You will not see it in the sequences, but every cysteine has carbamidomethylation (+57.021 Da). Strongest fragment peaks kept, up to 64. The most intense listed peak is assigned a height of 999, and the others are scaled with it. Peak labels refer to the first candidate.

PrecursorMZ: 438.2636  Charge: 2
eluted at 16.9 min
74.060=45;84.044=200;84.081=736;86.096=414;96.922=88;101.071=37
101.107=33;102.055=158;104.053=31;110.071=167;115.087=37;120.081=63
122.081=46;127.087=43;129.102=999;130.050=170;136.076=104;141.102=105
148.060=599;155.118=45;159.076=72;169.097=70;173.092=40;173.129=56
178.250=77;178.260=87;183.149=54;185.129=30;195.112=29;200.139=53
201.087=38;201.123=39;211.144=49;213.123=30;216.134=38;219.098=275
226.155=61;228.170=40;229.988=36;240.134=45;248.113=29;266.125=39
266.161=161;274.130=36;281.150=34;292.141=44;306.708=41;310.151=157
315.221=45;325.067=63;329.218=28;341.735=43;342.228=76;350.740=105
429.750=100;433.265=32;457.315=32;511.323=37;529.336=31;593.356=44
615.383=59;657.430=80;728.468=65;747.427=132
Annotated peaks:
y1 148.060
y2 219.098
y7 747.427
b2 216.134
b4 457.315
b6 657.430
b6²⁺ 329.218
b7 728.468
y1-H2O 130.050
y2-H2O 201.087
a1 101.107
precursor-NH3²⁺ 429.750
imm(E-H2O) 84.044
imm(K-NH3) 84.081
imm(L/I) 86.096
imm(E) 102.055
Assignment: KSKLSLAE (99%)
Elemental formula: C38H70N10O13; Monoisotopic mass: 874.5124 Da; Precursor mass error: +0.3 ppm; Intensity explained: 45%; Bond coverage: 5 of 7; Protein: U3 small nucleolar ribonucleoprotein protein MPP10 (MPHOSPH10, O00566); Species: Homo sapiens; Measured neutral mass: 874.513 Da; Stretches of unproven order: K3-L4, S5-L6

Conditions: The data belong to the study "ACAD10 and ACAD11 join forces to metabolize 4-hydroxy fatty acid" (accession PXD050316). Sample from Homo sapiens. Conditions of this sample: material: cell lysate affinity pull-down; extract: anti-HA pull-down. Digestion of the proteins employed Glu-C. For these measurements the instrument was Orbitrap Fusion Lumos and fragmentation was done by HCD.